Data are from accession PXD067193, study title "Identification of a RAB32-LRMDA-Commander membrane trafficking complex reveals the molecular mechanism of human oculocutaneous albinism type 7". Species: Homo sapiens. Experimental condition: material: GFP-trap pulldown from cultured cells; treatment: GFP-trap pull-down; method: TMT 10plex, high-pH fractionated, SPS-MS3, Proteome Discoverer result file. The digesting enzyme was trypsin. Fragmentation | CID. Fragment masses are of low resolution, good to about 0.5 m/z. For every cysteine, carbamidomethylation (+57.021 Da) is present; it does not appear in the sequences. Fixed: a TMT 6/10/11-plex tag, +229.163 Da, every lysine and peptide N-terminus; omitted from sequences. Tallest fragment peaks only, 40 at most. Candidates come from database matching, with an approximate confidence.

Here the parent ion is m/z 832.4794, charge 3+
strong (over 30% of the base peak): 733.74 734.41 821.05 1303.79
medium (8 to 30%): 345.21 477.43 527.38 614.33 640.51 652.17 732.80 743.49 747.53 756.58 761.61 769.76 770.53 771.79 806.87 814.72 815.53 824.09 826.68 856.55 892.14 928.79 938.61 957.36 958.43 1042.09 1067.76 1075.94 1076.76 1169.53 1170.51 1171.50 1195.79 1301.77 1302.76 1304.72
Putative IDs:
1. AILLANLQESQTQLEHTK [90%]
Modifications: only the fixed ones
Chemical formula: C104[13C]8H189N27[15N]2O34
Calculated mass: 2494.4161 Da
Matched intensity: 26%
Organism: Homo sapiens
Precursor neutral mass: 2494.416 Da
Ions assigned: {"y2": 477.43, "b3": 527.38, "y3": 614.33, "b4": 640.51, "y17³⁺": 732.80, "y4": 743.49, "b12-H2O²⁺": 747.53, "b12²⁺": 756.58, "y11-H2O²⁺": 770.53, "prec-H2O³⁺": 826.68, "y5": 856.55, "y14²⁺": 928.79, "b7": 938.61, "b9": 1195.79}